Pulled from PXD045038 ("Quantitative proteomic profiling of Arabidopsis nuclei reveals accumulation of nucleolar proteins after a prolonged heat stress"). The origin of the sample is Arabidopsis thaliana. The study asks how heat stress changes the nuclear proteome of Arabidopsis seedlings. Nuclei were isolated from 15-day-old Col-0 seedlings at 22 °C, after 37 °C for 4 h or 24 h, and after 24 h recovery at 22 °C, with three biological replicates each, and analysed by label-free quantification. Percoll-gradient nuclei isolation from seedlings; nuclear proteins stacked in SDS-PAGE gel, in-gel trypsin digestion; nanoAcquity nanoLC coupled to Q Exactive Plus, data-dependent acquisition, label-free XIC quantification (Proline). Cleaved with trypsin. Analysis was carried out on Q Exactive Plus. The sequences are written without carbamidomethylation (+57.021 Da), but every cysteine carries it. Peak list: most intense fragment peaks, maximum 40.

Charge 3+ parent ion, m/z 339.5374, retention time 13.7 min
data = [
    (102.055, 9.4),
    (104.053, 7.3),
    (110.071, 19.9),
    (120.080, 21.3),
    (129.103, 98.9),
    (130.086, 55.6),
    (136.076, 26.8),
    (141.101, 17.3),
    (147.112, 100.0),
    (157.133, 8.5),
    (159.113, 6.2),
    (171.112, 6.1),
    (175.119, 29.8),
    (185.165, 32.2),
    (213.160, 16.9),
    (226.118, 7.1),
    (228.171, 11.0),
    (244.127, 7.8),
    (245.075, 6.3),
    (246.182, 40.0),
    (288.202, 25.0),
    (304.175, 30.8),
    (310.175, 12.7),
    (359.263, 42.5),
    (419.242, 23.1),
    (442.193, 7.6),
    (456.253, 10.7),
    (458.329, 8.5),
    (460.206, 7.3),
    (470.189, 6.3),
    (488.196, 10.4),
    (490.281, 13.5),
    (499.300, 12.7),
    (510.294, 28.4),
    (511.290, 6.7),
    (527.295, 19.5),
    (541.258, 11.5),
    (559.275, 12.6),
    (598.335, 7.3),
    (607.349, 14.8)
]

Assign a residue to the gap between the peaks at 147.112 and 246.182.
The peaks are 99.070 apart, matching valine (V) with residue mass 99.068.

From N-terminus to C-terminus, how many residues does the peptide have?
Residues: 9.

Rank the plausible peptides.
VKDESVLVK - 0.90; alternatively DKVTDLVVK - 0.10
The evidence is split between these peptides.

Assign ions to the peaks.
102.055 -> imm. E, 129.103 -> y1-H2O, 130.086 -> y1-NH3, 147.112 -> y1, 228.171 -> b2, 246.182 -> y2, 359.263 -> y3, 458.329 -> y4, 460.206 -> internal-KDES, 541.258 -> b5-H2O, 559.275 -> b5
Apparently also in the isolation window: IREGAAMIR [z=3] - 175.119 -> y1, 288.202 -> y2, 419.242 -> y3, 456.253 -> b4, 490.281 -> y4, 527.295 -> b5